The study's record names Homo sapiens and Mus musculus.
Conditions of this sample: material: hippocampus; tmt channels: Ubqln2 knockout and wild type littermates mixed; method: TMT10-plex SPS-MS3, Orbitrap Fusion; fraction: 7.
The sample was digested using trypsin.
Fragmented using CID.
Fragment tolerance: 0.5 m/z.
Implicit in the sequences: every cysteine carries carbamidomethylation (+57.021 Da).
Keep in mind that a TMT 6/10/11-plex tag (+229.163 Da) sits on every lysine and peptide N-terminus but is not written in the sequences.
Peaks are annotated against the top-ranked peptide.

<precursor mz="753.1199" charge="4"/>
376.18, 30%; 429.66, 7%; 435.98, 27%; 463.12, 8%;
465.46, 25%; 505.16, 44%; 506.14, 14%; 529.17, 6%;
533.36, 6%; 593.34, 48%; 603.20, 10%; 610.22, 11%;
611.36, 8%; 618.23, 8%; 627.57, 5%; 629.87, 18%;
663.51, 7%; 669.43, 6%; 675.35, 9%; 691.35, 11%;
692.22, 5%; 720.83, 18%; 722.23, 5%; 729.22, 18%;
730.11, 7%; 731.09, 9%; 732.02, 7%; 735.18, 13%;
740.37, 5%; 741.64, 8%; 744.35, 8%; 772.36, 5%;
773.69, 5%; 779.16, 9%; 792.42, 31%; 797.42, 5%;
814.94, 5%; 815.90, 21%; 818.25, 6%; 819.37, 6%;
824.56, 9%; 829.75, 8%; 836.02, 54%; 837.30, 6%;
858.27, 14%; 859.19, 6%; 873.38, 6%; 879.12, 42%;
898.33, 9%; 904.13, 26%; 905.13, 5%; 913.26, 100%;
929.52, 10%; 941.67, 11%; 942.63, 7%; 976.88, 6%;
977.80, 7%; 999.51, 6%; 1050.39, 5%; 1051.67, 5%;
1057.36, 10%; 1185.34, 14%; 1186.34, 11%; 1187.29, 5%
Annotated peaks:
| m/z | ion |
|---|---|
| 376.18 | y1 |
| 505.16 | y2 |
| 506.14 | y2 M+1 |
| 593.34 | b9++ |
| 618.23 | y3 |
| 675.35 | y4 |
| 691.35 | b11++ |
| 729.22 | b5 |
| 730.11 | b5 M+1 |
| 735.18 | b12++ |
| 744.35 | y5-H2O |
| 814.94 | y13++ |
| 819.37 | y6 |
| 858.27 | b6 |
| 859.19 | b6 M+1 |
| 913.26 | y15++ |
| 976.88 | y16++ |
| 1057.36 | b8 |
| 1185.34 | b9 |
| 1186.34 | b9 M+1 |
Call: SDTPVEAQQPVSSEAM(+15.99)CQGSGLEK 99%
Mods: oxidation on M16
Formula: C118[13C]8H207N31[15N]2O47S2
Theoretical neutral mass: 3008.4473 Da
Bonds covered: 11 of 23
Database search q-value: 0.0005
Source protein: WD repeat-containing protein 47 (Wdr47, Q8CGF6)
Observed mass: 3008.450 Da
Order not shown by the fragments: S1-V5, A7-Q8, P10-V11, S13-Q18, G19-S20